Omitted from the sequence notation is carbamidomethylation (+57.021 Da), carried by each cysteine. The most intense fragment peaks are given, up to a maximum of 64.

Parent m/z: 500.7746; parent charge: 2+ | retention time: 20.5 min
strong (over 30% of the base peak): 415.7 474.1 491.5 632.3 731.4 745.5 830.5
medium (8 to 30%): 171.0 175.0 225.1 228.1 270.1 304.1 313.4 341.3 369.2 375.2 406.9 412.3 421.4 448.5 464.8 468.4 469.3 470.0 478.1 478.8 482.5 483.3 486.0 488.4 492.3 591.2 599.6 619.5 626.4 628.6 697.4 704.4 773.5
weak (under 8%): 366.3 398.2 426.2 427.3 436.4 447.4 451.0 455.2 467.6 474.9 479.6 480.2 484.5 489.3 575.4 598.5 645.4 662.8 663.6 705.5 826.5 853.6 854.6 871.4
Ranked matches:
1. AVVVQEAQ[Deamidated]R 99%
PTMs: deamidation on Q8
Calculated monoisotopic mass: 999.5349 Da
Backbone bonds with an ion: 6 of 8
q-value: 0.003
Residues the ladder does not order: A1-V2, Q5-E6
Ions assigned:
- 175.0: y1
- 304.1: y2
- 375.2: y3
- 632.3: y5
- 731.4: y6
- 366.3: y6^2+
- 830.5: y7
- 415.7: y7^2+
- 171.0: b2
- 270.1: b3
- 369.2: b4
- 626.4: b6
- 697.4: b7
- 826.5: b8
- 480.2: b5-NH3
- 341.3: a4
- 491.5: parent-H2O^2+

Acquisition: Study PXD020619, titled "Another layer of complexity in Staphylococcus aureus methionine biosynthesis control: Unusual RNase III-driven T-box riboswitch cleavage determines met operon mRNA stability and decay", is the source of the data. Species: Staphylococcus aureus subsp. aureus str. Newman. Experimental condition: strain: Newman; material: cells; medium: chemically defined medium without methionine; treatment: methionine addition after methionine deprivation; dose: 10 mM methionine; time: 240 min after methionine addition; method: Orbitrap Elite, label-free. Digestion of the proteins employed trypsin. For these spectra the fragmentation method was CID. The fragment scans are low resolution (about ±0.5 m/z).